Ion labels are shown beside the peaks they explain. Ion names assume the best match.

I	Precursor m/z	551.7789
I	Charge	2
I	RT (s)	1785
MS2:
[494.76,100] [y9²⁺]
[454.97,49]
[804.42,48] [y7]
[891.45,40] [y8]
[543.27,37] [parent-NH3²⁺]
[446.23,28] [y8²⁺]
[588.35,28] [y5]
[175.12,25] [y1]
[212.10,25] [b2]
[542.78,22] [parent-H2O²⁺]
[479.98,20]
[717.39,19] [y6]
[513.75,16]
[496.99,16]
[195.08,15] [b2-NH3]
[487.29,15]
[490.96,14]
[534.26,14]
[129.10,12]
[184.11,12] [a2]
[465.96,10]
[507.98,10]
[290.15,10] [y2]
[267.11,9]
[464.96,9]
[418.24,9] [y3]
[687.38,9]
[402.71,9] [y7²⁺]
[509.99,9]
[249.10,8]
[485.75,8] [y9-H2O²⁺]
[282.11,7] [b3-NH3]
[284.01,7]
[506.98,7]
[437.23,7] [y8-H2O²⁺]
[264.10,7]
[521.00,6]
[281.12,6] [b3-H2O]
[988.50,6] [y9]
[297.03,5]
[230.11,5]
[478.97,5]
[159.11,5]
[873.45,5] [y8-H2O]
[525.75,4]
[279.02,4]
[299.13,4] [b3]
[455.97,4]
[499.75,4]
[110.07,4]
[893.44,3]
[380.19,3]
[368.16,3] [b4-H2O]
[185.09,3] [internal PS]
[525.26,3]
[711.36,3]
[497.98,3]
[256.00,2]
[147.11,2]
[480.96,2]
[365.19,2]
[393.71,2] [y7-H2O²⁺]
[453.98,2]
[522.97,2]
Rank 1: NPSSEGLKDR
Estimated confidence: 99%
PTMs: none
Elemental formula: C44H75N15O18
Monoisotopic mass: 1101.5415 Da
Precursor mass error: +1.6 ppm
Explained intensity: 60%
Cleavages seen: 8 of 9
Neutral mass: 1101.543 Da

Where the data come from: Species: Homo sapiens. The method of fragmentation was HCD.